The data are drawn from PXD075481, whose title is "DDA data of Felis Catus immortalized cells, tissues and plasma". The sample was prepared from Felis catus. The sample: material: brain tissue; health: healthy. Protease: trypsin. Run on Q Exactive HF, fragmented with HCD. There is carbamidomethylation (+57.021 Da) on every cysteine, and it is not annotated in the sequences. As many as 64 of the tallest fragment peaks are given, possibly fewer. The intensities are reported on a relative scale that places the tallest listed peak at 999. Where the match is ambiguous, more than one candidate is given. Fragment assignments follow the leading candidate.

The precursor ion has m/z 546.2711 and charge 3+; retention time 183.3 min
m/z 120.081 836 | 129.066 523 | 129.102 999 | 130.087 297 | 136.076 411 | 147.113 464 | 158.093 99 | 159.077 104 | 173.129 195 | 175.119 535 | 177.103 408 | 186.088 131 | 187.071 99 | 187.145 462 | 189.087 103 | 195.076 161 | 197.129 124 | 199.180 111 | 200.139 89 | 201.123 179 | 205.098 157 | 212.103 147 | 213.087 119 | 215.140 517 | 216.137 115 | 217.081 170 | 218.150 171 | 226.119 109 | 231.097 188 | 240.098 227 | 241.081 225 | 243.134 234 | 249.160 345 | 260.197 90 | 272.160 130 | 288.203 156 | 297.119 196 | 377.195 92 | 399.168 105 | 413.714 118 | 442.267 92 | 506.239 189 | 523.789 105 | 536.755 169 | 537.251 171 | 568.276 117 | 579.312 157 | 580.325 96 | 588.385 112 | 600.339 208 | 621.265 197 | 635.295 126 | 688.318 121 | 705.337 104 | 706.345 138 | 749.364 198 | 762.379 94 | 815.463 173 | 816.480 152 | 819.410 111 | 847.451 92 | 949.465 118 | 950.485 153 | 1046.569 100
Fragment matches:
147.113  y1
218.150  y2
816.480  y7
1046.569  y9
523.789  y9++
129.102  y1-H2O
130.087  y1-NH3
200.139  y2-H2O
201.123  y2-NH3
442.267  y4-H2O
240.098  b2-H2O
241.081  b2-NH3
297.119  b3-H2O
120.081  imm F
Peptide: EQGFETEDIKEIAK (confidence 0.90)
Precursor error: -4.7 ppm
Intensity explained: 31%
Cleavages seen: 4 of 13
From protein: Adenosine kinase (ADK, A0ABI8A0C3)
Position in protein: 279-292
Measured neutral mass: 1635.791 Da
Residues whose order the peaks leave open: E1-E5, T6-E7, D8-I12